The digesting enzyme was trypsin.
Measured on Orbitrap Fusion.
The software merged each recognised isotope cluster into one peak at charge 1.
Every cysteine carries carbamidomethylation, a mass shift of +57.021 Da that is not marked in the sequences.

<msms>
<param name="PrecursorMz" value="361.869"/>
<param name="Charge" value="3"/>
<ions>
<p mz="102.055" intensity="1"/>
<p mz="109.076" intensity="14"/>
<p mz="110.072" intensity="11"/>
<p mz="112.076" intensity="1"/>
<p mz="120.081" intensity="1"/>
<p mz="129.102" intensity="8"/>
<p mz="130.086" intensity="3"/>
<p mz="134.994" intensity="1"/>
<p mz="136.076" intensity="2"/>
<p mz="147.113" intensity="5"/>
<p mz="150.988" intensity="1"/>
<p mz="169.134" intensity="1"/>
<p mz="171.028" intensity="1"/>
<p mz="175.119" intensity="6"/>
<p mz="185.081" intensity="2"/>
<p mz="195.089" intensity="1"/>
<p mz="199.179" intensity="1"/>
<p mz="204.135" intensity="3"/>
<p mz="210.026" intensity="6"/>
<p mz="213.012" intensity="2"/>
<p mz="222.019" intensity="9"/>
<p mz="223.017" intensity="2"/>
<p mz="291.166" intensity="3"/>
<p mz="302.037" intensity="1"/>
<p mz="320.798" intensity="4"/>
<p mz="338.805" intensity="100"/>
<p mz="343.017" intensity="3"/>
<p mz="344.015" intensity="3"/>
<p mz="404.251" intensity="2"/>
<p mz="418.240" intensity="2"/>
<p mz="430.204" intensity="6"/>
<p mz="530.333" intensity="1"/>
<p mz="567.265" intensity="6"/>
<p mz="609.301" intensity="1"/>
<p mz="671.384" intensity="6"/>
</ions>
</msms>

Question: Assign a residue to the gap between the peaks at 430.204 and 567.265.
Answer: The gap equals 137.061 and corresponds to histidine (H), which has a residue mass of 137.059.

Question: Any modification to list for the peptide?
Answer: No, there is none to report.

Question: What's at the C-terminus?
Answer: K = lysine.

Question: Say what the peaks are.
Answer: immonium H = 110.072, y1-H2O = 129.102, y1-NH3 = 130.086, y1 = 147.113, y2 = 204.135, y3 = 291.166, y4 = 404.251, b4 = 430.204, b5 = 567.265

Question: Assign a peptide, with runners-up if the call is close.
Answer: RGTDHLLSGK
ID confidence: very high

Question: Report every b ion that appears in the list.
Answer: b4 and b5.

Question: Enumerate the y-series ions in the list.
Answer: y1, y2, y3 and y4.

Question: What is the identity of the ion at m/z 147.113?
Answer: The ion y1 gives the peak at m/z 147.113; it corresponds to the last residue (K), charge 1+.

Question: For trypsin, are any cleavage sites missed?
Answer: The chain stayed uncut after R1, which makes 1.